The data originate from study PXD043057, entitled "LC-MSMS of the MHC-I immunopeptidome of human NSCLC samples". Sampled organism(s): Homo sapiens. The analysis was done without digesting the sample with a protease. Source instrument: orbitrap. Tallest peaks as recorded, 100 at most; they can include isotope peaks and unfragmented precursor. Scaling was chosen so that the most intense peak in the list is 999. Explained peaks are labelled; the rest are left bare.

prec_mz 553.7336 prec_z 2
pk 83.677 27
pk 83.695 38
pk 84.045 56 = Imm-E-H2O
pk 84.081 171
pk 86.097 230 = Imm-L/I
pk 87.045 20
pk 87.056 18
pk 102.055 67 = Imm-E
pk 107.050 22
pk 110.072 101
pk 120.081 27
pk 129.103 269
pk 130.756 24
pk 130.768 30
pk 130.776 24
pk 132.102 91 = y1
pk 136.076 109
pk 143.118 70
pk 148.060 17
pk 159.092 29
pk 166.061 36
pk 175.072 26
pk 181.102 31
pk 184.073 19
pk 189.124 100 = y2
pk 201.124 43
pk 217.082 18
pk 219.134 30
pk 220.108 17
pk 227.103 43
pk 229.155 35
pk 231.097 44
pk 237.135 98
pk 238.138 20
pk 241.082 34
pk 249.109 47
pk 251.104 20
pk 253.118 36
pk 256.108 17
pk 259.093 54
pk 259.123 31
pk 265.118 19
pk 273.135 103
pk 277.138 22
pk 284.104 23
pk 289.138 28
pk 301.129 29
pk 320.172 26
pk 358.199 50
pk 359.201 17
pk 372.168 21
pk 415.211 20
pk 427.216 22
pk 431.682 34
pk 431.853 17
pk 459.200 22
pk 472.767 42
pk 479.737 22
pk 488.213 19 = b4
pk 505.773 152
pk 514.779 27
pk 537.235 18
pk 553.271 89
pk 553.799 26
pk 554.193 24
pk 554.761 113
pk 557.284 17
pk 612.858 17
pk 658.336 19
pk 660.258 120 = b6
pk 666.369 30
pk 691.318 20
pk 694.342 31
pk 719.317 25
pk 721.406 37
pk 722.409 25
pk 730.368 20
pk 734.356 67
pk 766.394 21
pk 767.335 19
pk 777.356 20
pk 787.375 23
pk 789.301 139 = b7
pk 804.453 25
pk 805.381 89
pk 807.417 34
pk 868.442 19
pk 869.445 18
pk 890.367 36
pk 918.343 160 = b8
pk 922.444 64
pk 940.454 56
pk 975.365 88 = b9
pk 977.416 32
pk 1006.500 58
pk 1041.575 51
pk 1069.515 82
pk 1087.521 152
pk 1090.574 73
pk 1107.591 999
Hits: {"TRDDGDEEGL": "98%"}
Mods: none; Formula: C42H67N13O22; Monoisotopic mass: 1105.4524 Da; Cleavages seen: 5 of 9; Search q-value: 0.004; Protein: RNA-binding protein Raly (RALY, Q9UKM9); Protein positions: 275-284; Observed mass: 1105.453 Da; Residues the ladder does not order: T1-D4, G5-D6